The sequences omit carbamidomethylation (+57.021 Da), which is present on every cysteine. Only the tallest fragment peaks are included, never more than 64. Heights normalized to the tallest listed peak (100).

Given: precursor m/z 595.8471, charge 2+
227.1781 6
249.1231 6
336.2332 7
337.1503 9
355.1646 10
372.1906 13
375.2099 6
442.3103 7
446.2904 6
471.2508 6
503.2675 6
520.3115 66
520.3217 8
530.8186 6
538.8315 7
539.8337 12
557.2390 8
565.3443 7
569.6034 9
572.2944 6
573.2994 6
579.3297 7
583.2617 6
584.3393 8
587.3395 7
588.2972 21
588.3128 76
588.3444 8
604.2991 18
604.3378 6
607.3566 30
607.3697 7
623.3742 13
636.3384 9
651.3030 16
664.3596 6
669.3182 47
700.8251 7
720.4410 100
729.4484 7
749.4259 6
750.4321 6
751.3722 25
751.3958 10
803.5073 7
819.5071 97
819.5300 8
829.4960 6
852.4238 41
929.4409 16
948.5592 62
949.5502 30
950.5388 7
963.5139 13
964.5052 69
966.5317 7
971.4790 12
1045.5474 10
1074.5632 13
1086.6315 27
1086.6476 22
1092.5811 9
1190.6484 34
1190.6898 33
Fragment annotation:
- y6, 720.4410
- y7, 819.5071
- y8, 948.5592
- p, 1190.6898
- y5, 607.3566
- b3, 372.1906
- b3-NH3, 355.1646
- b5, 584.3393
- y4, 520.3217
- p-NH3^2, 587.3395
- y9^2, 538.8315
- b4, 471.2508
Possible identities:
1. NKEVLSVVFR (confidence 99%)
Chemical formula: C54H91N15O15
Calculated monoisotopic mass: 1189.6819 Da
Precursor error: -1.9 ppm
Share of listed intensity explained: 32%
Cleavages seen: 6 of 9
Protein match: Penicillin-binding protein (D1632_10505, A0A3M7LD58)
Taxon: Chryseobacterium nematophagum
Residues whose order the peaks leave open: V7-R10

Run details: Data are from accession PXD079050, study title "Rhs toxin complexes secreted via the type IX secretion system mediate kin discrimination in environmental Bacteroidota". Sample organism: Chryseobacterium nematophagum. Recorded for this sample: material: culture supernatant (secreted proteins); genotype: wild type; time: overnight culture; extract: TCA precipitation. The sample was digested using trypsin. Which instrument? timsTOF HT.